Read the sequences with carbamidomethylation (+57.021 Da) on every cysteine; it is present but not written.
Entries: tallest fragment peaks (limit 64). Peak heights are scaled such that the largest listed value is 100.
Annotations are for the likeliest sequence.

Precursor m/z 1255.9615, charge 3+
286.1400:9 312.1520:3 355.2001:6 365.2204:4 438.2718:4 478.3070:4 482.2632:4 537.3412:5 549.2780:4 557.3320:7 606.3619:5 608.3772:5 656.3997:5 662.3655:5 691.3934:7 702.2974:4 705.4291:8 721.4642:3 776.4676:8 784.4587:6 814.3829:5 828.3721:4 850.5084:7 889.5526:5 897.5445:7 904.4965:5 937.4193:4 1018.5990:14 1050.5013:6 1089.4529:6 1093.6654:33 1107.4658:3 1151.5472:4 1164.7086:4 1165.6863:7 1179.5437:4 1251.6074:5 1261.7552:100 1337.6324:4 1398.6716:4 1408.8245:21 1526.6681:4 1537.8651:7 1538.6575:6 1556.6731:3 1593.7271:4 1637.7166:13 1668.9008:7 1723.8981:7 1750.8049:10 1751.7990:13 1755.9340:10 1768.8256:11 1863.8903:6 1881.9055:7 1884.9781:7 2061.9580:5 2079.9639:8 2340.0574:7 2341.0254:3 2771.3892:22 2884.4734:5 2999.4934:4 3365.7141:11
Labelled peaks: 557.3320 y5, 656.3997 y6 +V, 784.4587 y7 +Q, 897.5445 y8 +I, 1093.6654 y10 +PV, 1164.7086 y11 +A, 1261.7552 y12 +P, 1408.8245 y13 +F, 1537.8651 y14 +E, 1668.9008 y15 +M, 1755.9340 y16 +S, 1884.9781 y17 +E, 1107.4658 b10, 1556.6731 b14, 828.3721 b15++ +V, 1768.8256 b16 +I, 1881.9055 b17 +L, 1179.5437 b21++, 355.2001 y3-H2O, 702.2974 b7-NH3, 1089.4529 b10-H2O, 1538.6575 b14-H2O, 1637.7166 b15-H2O, 1750.8049 b16-H2O, 1751.7990 b16-NH3, 1863.8903 b17-H2O, 2079.9639 b19-H2O, 2340.0574 b21-H2O, 2341.0254 b21-NH3, 365.2204 internal-PAPV, 438.2718 internal-PVIQ, 478.3070 internal-PAPVI, 537.3412 internal-PVIQV, 549.2780 internal-PSHQV, 606.3619 internal-PAPVIQ, 608.3772 internal-PVIQVA, 662.3655 internal-PSHQVI
Call: QTTTGETLCDPSHQVILESMEFPAPVIQVAIEPK
Confidence: 0.90
Modifications: only the fixed ones
Chemical formula: C165H265N41O55S2
Cleavages seen: 16 of 33
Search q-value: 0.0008
Protein's organism: Streptomyces rimosus

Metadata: The sample was taken from Streptomyces rimosus subsp. rimosus. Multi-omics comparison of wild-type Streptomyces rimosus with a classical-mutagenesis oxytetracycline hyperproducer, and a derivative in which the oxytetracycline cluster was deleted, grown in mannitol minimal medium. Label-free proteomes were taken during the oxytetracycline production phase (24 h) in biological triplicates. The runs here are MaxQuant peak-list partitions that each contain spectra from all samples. Conditions of this sample: material: cells. The peptides come from proteins digested with trypsin. MS instrument: Q Exactive HF. The software merged each recognised isotope cluster into one peak at charge 1.